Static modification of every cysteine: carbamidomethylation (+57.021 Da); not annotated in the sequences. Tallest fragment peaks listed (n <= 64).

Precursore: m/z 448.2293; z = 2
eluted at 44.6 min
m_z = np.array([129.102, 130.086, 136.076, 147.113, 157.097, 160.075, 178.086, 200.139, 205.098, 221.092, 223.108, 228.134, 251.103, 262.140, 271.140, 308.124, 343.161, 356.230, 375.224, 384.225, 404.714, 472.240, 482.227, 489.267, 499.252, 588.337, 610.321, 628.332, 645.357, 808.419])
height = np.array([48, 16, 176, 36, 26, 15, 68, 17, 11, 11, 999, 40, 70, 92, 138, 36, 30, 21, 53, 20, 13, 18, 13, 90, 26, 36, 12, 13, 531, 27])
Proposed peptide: SYGVNLDK (0.99)
Chemical formula: C39H62N10O14 | Monoisotopic mass: 894.4447 Da | Precursor error: -0.7 ppm | Bond coverage: 7 of 7 | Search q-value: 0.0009 | Protein: Vitellogenin domain-containing protein (RvY_01091-1, A0A1D1UL60) | Observed mass: 894.444 Da | Order taken from the database: none
Interpreted peaks: 223.108 [a2], 645.357 [y6], 136.076 [Y immonium], 271.140 [internal-GVN], 262.140 [y2], 489.267 [y4], 251.103 [b2], 375.224 [y3], 129.102 [y1-H2O], 228.134 [internal-NL], 147.113 [y1], 588.337 [y5], 308.124 [b3], 343.161 [internal-NLD], 808.419 [y7], 157.097 [internal-GV], 384.225 [internal-GVNL], 472.240 [y4-NH3], 200.139 [internal-NL-CO], 130.086 [y1-NH3], 404.714 [y7^2+], 628.332 [y6-NH3], 221.092 [internal-YG]

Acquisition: Species listed for the study: Ramazzottius varieornatus and Hypsibius exemplaris. Recorded for this sample: material: storage cells; treatment: starved 48 h. Protease: trypsin. Run on Orbitrap Exploris 480, fragmented with HCD.